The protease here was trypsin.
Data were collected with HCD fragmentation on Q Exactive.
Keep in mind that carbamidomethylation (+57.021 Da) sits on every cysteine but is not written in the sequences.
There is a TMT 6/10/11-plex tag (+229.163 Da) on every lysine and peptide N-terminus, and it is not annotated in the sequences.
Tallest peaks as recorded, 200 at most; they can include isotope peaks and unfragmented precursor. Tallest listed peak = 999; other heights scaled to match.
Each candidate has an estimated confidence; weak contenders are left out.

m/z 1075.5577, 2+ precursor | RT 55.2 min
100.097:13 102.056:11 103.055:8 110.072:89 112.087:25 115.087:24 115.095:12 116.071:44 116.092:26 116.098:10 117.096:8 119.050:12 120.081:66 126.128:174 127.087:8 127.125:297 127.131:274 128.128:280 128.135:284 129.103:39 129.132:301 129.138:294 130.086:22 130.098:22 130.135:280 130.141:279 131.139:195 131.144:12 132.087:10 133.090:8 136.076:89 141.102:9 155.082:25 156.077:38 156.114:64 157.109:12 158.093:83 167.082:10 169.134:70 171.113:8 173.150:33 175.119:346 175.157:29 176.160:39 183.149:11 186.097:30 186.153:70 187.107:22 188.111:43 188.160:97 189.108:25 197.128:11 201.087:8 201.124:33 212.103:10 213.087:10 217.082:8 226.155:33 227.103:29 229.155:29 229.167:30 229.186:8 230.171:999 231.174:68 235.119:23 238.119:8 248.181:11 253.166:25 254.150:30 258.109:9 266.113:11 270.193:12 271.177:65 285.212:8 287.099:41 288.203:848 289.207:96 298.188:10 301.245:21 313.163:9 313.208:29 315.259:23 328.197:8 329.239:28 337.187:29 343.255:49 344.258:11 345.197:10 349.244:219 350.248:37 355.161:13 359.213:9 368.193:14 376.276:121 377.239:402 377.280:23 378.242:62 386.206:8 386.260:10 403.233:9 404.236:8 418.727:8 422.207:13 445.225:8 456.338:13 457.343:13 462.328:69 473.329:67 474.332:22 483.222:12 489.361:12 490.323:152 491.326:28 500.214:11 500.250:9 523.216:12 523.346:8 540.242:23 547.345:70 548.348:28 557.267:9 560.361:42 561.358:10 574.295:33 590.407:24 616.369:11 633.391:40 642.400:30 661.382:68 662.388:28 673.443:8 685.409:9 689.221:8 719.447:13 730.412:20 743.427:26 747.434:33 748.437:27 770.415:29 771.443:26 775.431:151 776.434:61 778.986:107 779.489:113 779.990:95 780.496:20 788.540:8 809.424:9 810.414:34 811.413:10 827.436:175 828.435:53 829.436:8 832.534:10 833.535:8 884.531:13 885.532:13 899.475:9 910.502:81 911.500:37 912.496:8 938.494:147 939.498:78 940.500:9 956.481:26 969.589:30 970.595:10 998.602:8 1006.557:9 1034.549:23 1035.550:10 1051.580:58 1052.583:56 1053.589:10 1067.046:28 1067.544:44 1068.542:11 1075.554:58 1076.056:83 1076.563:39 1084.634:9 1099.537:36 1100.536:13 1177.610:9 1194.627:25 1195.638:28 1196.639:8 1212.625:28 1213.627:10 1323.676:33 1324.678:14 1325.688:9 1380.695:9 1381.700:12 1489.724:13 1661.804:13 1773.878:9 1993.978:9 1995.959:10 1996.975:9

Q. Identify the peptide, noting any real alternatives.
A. FLGNNYLE[+14.0157]EGPVGNDIR - strong

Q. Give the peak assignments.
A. [(102.06, "immonium E"), (112.09, "immonium R-NH3"), (120.08, "immonium F"), (126.13, "reporter ion"), (127.09, "internal GP-CO"), (127.13, "reporter ion"), (127.13, "reporter ion"), (128.13, "reporter ion"), (128.14, "reporter ion"), (129.13, "reporter ion"), (129.14, "reporter ion"), (130.14, "reporter ion"), (130.14, "reporter ion"), (131.14, "reporter ion"), (131.14, "reporter ion"), (136.08, "immonium Y"), (155.08, "internal GP"), (157.11, "y1-H2O"), (158.09, "y1-NH3"), (169.13, "internal PV-CO"), (171.11, "internal LG"), (175.12, "y1"), (197.13, "internal PV"), (230.17, "tag ion"), (231.17, "tag ion isotope"), (254.15, "internal GPV"), (270.19, "y2-H2O"), (271.18, "y2-NH3"), (287.10, "internal GND"), (288.20, "y2"), (289.21, "y2 isotope"), (349.24, "a1"), (350.25, "a1 isotope"), (368.19, "internal PVGN"), (377.24, "b1"), (378.24, "b1 isotope"), (386.21, "y3-NH3"), (403.23, "y3"), (462.33, "a2"), (483.22, "internal PVGND"), (490.32, "b2"), (491.33, "b2 isotope"), (500.25, "y4-NH3"), (547.35, "b3"), (548.35, "b3 isotope"), (557.27, "y5-NH3"), (574.30, "y5"), (633.39, "a4"), (661.38, "b4"), (662.39, "b4 isotope"), (747.43, "a5"), (748.44, "a5 isotope"), (770.42, "y7"), (775.43, "b5"), (776.43, "b5 isotope"), (809.42, "y8-H2O"), (810.41, "y8-NH3"), (811.41, "y8-NH3 isotope"), (827.44, "y8"), (828.44, "y8 isotope"), (829.44, "y8 2nd isotope"), (910.50, "a6"), (911.50, "a6 isotope"), (912.50, "a6 2nd isotope"), (938.49, "b6"), (939.50, "b6 isotope"), (940.50, "b6 2nd isotope"), (956.48, "y9"), (1034.55, "b7-NH3"), (1035.55, "b7-NH3 isotope"), (1051.58, "b7"), (1052.58, "b7 isotope"), (1053.59, "b7 2nd isotope"), (1067.05, "parent-NH3++"), (1067.54, "parent-NH3++ isotope"), (1075.55, "parent++"), (1076.06, "parent++ isotope"), (1076.56, "parent++ 2nd isotope"), (1099.54, "y10"), (1100.54, "y10 isotope"), (1177.61, "b8-NH3"), (1194.63, "b8"), (1195.64, "b8 isotope"), (1196.64, "b8 2nd isotope"), (1212.63, "y11"), (1213.63, "y11 isotope"), (1323.68, "b9"), (1324.68, "b9 isotope"), (1325.69, "b9 2nd isotope"), (1380.70, "b10"), (1381.70, "b10 isotope"), (1489.72, "y13"), (1773.88, "y16")]

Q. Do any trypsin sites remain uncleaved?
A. None present.

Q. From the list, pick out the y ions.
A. y1, y2, y3, y5, y7, y8, y9, y10, y11, y13 and y16.